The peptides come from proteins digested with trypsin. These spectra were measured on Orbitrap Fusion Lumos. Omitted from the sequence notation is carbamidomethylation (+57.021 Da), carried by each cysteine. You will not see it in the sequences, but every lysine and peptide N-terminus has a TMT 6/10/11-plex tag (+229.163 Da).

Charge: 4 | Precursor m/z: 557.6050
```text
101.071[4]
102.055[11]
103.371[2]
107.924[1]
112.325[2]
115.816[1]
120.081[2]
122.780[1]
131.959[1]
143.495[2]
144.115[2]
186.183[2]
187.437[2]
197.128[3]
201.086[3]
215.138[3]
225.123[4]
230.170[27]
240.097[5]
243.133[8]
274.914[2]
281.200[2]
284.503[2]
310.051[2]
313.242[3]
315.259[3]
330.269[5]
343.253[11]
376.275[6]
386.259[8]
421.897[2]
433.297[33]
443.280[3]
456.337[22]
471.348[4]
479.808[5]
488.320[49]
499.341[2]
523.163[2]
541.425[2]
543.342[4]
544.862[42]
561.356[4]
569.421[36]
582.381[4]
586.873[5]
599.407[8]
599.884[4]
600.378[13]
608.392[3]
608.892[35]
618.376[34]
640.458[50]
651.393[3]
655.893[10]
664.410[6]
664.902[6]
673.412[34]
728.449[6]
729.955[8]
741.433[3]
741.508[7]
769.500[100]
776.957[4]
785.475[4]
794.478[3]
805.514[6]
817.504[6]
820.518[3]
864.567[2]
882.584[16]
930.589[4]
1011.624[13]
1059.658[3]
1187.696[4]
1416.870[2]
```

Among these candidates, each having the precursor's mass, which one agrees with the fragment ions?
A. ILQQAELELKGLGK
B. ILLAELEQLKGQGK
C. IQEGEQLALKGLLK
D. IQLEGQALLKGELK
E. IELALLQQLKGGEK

B = ILLAELEQLKGQGK. b and y ions matched: 4 for A, 18 for B, 2 for C, 3 for D and 6 for E.

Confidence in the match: 99%
Marked peaks:
* 101.07 = Q immonium
* 102.06 = E immonium
* 201.09 = AE internal
* 215.14 = EL-CO internal
* 225.12 = EL-H2O internal
* 230.17 = whole tag
* 243.13 = EL internal
* 315.26 = a1+
* 343.25 = b1+
* 376.28 = y1+
* 433.30 = y2+
* 456.34 = b2+
* 471.35 = LK internal
* 479.81 = y5-NH3++
* 488.32 = y5++
* 541.43 = a3+
* 543.34 = y3-H2O+
* 544.86 = y6++
* 561.36 = y3+
* 569.42 = b3+
* 599.41 = QLK internal
* 600.38 = y7-NH3++
* 608.89 = y7++
* 618.38 = y4+
* 640.46 = b4+
* 664.41 = y8-H2O++
* 664.90 = y8-NH3++
* 673.41 = y8++
* 728.45 = EQLK internal
* 729.96 = y9++
* 741.51 = a5+
* 769.50 = b5+
* 785.48 = y10-H2O++
* 794.48 = y10++
* 805.51 = b10++
* 864.57 = b6-H2O+
* 882.58 = b6+
* 1011.62 = b7+